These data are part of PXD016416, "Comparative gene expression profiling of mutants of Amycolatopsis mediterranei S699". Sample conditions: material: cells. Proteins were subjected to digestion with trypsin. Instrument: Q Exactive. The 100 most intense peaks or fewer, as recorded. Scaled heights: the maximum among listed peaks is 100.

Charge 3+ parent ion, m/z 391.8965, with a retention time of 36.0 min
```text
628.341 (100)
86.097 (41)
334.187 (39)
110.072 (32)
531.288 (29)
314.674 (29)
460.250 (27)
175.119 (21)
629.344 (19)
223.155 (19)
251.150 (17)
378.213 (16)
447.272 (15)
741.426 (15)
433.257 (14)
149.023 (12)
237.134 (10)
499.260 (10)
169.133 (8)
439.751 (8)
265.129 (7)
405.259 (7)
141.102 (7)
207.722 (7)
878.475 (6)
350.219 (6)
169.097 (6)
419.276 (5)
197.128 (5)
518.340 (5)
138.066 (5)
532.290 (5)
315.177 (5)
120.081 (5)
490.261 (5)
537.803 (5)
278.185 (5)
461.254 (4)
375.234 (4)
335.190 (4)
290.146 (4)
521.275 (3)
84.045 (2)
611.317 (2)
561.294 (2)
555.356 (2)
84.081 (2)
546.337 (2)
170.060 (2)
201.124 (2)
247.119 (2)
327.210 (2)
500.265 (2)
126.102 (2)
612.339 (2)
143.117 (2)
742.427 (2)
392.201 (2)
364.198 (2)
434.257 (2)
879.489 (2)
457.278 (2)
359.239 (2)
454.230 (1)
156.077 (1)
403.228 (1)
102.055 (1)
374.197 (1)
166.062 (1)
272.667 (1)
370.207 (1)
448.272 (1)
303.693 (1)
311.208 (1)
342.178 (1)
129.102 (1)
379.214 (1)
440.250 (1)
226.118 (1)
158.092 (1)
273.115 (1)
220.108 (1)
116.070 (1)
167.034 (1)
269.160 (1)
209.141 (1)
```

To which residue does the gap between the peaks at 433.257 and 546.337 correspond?
The difference is 113.080, which corresponds to leucine or isoleucine (L/I), residue mass 113.084.

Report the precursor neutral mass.
A neutral mass of 1172.668 Da follows from (m/z − 1.00728) × 3.

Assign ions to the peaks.
immonium L/I (86.10), immonium H (110.07), internal PA-CO (141.10), y1-NH3 (158.09), internal PA (169.10), a2 (169.13), y1 (175.12), b2 (197.13), internal VH-CO (209.14), internal HI-CO (223.16), internal PAG (226.12), internal VH (237.13), internal HI (251.15), y2-NH3 (273.12), b3-H2O (278.19), y2 (290.15), y6++ (314.67), y6++ 13C (315.18), internal PVH (334.19), internal PVH 13C (335.19), internal VHI (350.22), y3 (403.23), a4 (405.26), b4 (433.26), b4 13C (434.26), y8++ (439.75), y8++ 13C (440.25), internal PVHI (447.27), internal PVHI 13C (448.27), internal PAGLD (454.23), y4 (460.25), y4 13C (461.25), y5 (531.29), y5 13C (532.29), y10++ (537.80), b5 (546.34), y6-NH3 (611.32), y6 (628.34), y6 13C (629.34), y7 (741.43), y7 13C (742.43), y8 (878.48)

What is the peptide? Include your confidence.
VPVHIPAGLDR 0.99

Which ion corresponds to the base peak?
The ion y6 gives the peak at m/z 628.341; it corresponds to the last 6 residues (PAGLDR), charge 1+.

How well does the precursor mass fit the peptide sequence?
The deviation from the calculated m/z of 391.8961 is +0.9 ppm.

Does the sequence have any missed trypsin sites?
The peptide contains none.